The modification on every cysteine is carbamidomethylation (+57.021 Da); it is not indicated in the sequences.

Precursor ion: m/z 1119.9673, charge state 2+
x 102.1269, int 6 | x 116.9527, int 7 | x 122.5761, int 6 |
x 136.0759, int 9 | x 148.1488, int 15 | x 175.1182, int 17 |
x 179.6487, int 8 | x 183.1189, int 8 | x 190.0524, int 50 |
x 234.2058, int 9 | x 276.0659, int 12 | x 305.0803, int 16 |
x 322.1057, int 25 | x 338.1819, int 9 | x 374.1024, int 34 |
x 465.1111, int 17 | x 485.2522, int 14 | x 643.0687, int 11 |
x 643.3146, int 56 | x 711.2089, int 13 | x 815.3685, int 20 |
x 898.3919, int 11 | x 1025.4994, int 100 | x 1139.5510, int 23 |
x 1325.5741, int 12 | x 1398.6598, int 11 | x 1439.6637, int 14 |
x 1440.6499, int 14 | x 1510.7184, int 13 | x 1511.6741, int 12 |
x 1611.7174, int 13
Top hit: (+42.01)-M(+15.99)DCYTANWNPLGDSAFYR
Match confidence: 0.99
Alternative assignments: none close
Modified residues: acetylation on the N-terminus and oxidation on M1; Molecular formula: C98H135N25O32S2; Monoisotopic mass: 2237.9146 Da; Precursor mass error: +2.4 ppm; Explained intensity: 66%; Observed mass: 2237.920 Da; Residues the ladder does not order: Y4-T5, N7-W8, P10-L11, G12-D13, S14-A15
Annotated peaks: y1 +R = 175.1182 | y2 +Y = 338.1819 | y3 +F = 485.2522 | y5 +SA = 643.3146 | y7 +GD = 815.3685 | y9 +PL = 1025.4994 | y10 +N = 1139.5510 | y12 +NW = 1439.6637 | y13 +A = 1510.7184 | b1 +(+42.01)-M(+15.99) = 190.0524 | b2 +D = 305.0803 | b3 +C = 465.1111 | b5-H2O = 711.2089 | DC internal = 276.0659 | immonium Y = 136.0759

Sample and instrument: Cell lysate digested and fractionated offline (about 48 fractions); fractions analysed by LC-MS/MS on an Orbitrap Fusion Lumos, processed with MaxQuant. Protease: trypsin. Measured on Orbitrap Fusion Lumos.